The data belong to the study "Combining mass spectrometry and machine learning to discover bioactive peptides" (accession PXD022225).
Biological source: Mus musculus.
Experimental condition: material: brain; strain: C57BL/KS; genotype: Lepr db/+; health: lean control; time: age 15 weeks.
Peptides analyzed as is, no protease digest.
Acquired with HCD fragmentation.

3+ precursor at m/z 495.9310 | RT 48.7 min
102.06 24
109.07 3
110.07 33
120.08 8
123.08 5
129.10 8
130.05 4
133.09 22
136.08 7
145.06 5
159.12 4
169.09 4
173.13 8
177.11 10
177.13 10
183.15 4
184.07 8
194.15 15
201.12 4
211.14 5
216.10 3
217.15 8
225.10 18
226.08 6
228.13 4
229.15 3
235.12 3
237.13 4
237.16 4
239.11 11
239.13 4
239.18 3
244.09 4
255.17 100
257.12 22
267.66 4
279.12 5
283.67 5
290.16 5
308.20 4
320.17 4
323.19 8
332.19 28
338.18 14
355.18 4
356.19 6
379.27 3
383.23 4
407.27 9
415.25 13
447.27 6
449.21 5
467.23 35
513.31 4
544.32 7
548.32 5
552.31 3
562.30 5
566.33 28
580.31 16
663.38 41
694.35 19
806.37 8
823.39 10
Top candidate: HSIELNEPPLVHT (99%)
Calculated monoisotopic mass: 1484.7623 Da | Error: +5.9 ppm | Bond coverage: 9 of 12 | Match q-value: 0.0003 | Protein match: Proteasome subunit beta type-6 (Psmb6, Q60692) | Location: 99-111
Peak identities: 102.06 is y1-18; 110.07 is imm. H; 173.13 is internal SI-28; 183.15 is internal PL-28; 201.12 is internal SI; 211.14 is internal PL; 216.10 is internal NE-28; 225.10 is b2; 226.08 is internal NE-18; 228.13 is internal LN; 237.13 is internal VH; 239.11 is y2-18; 244.09 is internal NE; 257.12 is y2; 283.67 is y5^2; 308.20 is internal PPL; 320.17 is b3-18; 323.19 is y6-18^2; 332.19 is y6^2; 338.18 is b3; 356.19 is y3; 407.27 is internal PPLV; 447.27 is internal PLVH; 449.21 is b4-18; 467.23 is b4; 544.32 is internal PPLVH; 548.32 is y5-18; 552.31 is a5; 562.30 is b5-18; 566.33 is y5; 580.31 is b5; 663.38 is y6; 694.35 is b6; 806.37 is b7-17; 823.39 is b7